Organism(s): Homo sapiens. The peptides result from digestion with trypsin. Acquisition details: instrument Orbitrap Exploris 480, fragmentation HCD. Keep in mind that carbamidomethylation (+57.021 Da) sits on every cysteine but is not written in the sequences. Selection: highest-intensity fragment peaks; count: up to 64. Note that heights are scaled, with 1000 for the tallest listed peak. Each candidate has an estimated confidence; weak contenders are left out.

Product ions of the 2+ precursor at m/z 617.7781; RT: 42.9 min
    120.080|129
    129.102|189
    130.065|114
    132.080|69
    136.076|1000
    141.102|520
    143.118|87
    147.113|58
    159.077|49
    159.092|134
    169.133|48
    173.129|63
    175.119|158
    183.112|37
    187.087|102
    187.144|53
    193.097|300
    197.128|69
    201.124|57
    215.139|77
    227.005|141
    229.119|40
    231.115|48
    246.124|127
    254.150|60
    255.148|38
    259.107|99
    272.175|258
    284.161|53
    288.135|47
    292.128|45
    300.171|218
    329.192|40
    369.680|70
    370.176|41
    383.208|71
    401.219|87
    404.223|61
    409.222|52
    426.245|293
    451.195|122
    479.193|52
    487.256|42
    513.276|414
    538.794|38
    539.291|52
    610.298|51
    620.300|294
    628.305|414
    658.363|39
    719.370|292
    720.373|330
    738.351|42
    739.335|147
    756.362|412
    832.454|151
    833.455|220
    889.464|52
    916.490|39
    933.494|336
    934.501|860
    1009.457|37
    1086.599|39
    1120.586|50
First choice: (pyro)-QFGYQDSPGPR
Posterior probability: 99%
Modified residues: cyclisation to pyroglutamate on the N-terminus
Elemental formula: C55H75N15O18
Monoisotopic mass: 1233.5415 Da
Bond coverage: 8 of 10
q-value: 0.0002
Source protein: Zinc finger protein 24 (ZNF24, P17028)
Residues: 57-67
Protein's organism: Homo sapiens
Matched peaks:
- 175.119: y1
- 272.175: y2
- 329.192: y3
- 426.245: y4
- 513.276: y5
- 628.305: y6
- 756.362: y7
- 259.107: b2
- 479.193: b4
- 255.148: y2-NH3
- 409.222: y4-NH3
- 610.298: y6-H2O
- 738.351: y7-H2O
- 739.335: y7-NH3
- 369.680: y7-H2O^2
- 370.176: y7-NH3^2
- 231.115: a2
- 288.135: a3
- 451.195: a4
- 120.080: imm(F)
- 136.076: imm(Y)
Probably mixed in: LWTLVSEQTR, 2+, precursor 616.84. Ions: b2 300.171, b3 401.219, y3 404.223, y5 620.300, y6 719.370, y7 832.454, y8 933.494